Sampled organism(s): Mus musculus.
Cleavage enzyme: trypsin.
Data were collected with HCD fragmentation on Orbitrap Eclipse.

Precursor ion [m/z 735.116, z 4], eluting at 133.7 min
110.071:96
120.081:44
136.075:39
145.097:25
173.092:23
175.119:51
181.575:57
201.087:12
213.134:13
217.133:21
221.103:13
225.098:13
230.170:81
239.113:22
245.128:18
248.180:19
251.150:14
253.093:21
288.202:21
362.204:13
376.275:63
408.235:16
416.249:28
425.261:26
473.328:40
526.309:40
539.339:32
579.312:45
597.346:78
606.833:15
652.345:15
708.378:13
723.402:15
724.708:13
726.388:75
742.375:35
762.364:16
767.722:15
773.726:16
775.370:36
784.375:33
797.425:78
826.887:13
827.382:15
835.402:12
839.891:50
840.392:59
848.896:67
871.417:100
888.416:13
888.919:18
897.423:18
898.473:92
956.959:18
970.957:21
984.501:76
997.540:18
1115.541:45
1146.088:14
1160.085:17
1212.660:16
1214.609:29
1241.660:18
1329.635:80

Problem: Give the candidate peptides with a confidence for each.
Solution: [TMT6plex]-WYYELMVDHTEPFVTAEATHLR
Confidence: 99%

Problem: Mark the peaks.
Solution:
* 175.119 = y1
* 288.202 = y2
* 425.261 = y3
* 213.134 = y3++
* 526.309 = y4
* 597.346 = y5
* 726.388 = y6
* 797.425 = y7
* 898.473 = y8
* 997.540 = y9
* 1241.660 = y11
* 416.249 = b1
* 579.312 = b2
* 742.375 = b3
* 871.417 = b4
* 984.501 = b5
* 1115.541 = b6
* 1214.609 = b7
* 1329.635 = b8
* 784.375 = b10++
* 848.896 = b11++
* 897.423 = b12++
* 970.957 = b13++
* 408.235 = y3-NH3
* 708.378 = y6-H2O
* 775.370 = b10-H2O++
* 839.891 = b11-H2O++
* 888.416 = b12-H2O++
* 145.097 = int. TA-CO
* 173.092 = int. TA
* 201.087 = int. AE
* 217.133 = int. PF-CO
* 221.103 = int. HT-H2O
* 225.098 = int. DH-CO
* 239.113 = int. HT
* 245.128 = int. PF
* 251.150 = int. HL
* 253.093 = int. DH
* 110.071 = imm H
* 120.081 = imm F
* 136.075 = imm Y
* 230.170 = cleaved tag
* 840.392 = b11-H2O++ isotope
* 888.919 = b12-H2O++ isotope